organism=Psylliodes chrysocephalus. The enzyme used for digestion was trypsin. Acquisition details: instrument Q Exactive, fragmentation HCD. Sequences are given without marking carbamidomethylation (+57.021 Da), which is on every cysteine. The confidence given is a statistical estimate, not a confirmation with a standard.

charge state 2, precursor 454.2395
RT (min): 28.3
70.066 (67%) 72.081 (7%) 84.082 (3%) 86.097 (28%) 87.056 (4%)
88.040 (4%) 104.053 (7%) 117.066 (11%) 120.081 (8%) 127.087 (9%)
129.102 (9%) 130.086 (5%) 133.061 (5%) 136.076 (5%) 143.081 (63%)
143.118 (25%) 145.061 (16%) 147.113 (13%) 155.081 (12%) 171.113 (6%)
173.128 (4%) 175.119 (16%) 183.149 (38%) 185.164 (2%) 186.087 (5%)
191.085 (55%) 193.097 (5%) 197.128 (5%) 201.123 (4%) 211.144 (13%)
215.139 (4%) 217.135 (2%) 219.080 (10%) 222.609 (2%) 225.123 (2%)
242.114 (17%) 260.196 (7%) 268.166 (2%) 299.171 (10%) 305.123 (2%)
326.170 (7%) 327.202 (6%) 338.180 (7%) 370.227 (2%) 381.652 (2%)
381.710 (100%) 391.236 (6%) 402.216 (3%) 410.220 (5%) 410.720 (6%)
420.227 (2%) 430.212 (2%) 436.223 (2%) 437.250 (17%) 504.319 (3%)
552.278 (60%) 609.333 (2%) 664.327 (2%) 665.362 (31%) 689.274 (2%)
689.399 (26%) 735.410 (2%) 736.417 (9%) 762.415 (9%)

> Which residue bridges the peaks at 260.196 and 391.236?
Here the gap is 131.040, a match for methionine (M) with its residue mass of 131.040.

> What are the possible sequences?
SMGQIMLK
Reliability: firm, 99%

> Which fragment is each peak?
147.11,y1
260.20,y2
391.24,y3
504.32,y4
689.40,y6
410.72,y7 2+
219.08,b2
129.10,y1-H2O
130.09,y1-NH3
402.22,y7-NH3 2+
191.09,a2
299.17,internal GQI
430.21,internal MGQI
84.08,immonium K-NH3
86.10,immonium L/I
104.05,immonium M

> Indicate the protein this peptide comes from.
Glucose-methanol-choline oxidoreductase N-terminal domain-containing protein (PSYICH_LOCUS8905, A0A9P0CX51), residues 459 to 466.

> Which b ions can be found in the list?
b2.

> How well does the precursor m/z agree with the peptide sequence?
We calculate m/z 454.2406, so the error is -2.5 ppm.